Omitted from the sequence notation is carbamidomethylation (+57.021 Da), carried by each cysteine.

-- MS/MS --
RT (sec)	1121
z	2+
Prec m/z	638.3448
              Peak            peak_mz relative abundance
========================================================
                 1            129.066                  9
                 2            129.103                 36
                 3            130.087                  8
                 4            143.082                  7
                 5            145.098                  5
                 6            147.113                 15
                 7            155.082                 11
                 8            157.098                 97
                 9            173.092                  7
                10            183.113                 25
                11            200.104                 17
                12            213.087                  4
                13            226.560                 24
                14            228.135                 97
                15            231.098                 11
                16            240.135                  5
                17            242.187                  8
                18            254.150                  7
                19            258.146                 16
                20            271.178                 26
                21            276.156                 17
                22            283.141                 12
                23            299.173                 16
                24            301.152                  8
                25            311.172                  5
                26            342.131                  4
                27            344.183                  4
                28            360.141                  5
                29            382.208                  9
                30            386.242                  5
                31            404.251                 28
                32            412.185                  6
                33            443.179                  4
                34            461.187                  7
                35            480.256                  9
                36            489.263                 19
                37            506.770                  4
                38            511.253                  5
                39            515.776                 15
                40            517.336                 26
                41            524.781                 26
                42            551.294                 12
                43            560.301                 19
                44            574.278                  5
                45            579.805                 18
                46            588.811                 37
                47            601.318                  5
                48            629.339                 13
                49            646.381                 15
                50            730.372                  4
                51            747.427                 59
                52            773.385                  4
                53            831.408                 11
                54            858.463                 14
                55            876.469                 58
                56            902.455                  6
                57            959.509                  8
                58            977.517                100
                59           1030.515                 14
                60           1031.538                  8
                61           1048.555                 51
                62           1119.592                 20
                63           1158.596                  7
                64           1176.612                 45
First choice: VGAATETELKEK
Assignment confidence: 99%
Chemical formula: C54H94N14O21 | Monoisotopic mass: 1274.6718 Da | Mass error: +2.5 ppm | Intensity explained: 88% | Bond coverage: 11 of 11 | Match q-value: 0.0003 | Stretches of unproven order: none
Peak annotations: 147.113 is y1, 276.156 is y2, 404.251 is y3, 517.336 is y4, 646.381 is y5, 747.427 is y6, 876.469 is y7, 977.517 is y8, 489.263 is y8++, 1048.555 is y9, 524.781 is y9++, 1119.592 is y10, 560.301 is y10++, 1176.612 is y11, 588.811 is y11++, 157.098 is b2, 228.135 is b3, 299.173 is b4, 130.087 is y1-NH3, 258.146 is y2-H2O, 386.242 is y3-H2O, 858.463 is y7-H2O, 959.509 is y8-H2O, 480.256 is y8-H2O++, 515.776 is y9-H2O++, 551.294 is y10-H2O++, 1158.596 is y11-H2O, 579.805 is y11-H2O++, 382.208 is b5-H2O, 511.253 is b6-H2O, 129.103 is a2, 271.178 is a4, 629.339 is precursor-H2O++, 129.066 is int(GA), 143.082 is int(AA), 145.098 is int(AT-CO), 155.082 is int(AT-H2O), 173.092 is int(AT), 200.104 is int(GAA), 213.087 is int(TE-H2O), 231.098 is int(TE), 242.187 is int(LK), 301.152 is int(GAAT), 342.131 is int(ETE-H2O), 344.183 is int(TEL), 360.141 is int(ETE), 461.187 is int(TETE)

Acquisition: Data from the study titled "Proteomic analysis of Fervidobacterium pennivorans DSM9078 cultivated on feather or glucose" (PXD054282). Derived from Fervidobacterium pennivorans DSM 9078. Sample details: strain: DSM 9078; genome: CP003260. The enzyme used for digestion was trypsin. MS/MS acquired on Orbitrap Exploris 480.